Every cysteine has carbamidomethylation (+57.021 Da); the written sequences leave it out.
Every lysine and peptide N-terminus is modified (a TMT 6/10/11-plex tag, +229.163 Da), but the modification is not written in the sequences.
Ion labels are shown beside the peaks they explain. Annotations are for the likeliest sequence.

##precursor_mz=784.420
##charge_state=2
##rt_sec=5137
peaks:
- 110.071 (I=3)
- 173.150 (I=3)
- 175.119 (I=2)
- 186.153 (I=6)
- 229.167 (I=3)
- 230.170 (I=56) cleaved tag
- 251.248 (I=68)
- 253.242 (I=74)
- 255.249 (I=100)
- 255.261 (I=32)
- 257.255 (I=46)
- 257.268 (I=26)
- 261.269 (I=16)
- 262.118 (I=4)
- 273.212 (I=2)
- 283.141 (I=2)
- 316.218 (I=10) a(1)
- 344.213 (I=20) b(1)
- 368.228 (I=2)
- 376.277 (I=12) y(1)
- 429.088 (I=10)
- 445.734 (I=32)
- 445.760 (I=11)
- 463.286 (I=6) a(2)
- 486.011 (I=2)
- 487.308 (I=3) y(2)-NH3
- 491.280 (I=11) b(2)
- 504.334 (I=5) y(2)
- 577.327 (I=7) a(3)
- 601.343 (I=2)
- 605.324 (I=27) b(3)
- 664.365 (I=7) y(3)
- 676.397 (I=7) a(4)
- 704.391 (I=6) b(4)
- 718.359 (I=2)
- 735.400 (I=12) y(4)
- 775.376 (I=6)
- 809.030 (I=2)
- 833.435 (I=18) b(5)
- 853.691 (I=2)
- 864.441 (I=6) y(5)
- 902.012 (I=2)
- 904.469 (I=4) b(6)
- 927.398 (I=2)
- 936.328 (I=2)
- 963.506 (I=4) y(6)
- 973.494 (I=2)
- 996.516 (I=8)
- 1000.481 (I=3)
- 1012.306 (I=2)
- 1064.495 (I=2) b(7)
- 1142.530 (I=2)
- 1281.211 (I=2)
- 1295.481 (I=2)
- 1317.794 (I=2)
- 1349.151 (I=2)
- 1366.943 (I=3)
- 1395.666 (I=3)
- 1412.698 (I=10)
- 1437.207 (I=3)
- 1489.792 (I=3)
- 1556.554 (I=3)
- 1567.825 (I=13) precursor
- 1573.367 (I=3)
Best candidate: NFNVEACQK
Assignment confidence: 99%
PTMs: only the fixed ones
Molecular formula: C62[13C]8H112N16[15N]2O20S
Backbone bonds with an ion: 8 of 8
From protein: Cytochrome P450 4V2 (A0A3Q2E6G6)

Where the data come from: The biological material was derived from Cyprinodon variegatus. The sample: run type: fraction series; material: liver; sex: male; TMT mix: 5 ethinyl estradiol 100 ng/L pools and 5 solvent control (DMSO) pools; time: 7 days exposure. enzyme=trypsin. The spectra were recorded on LTQ Orbitrap Elite.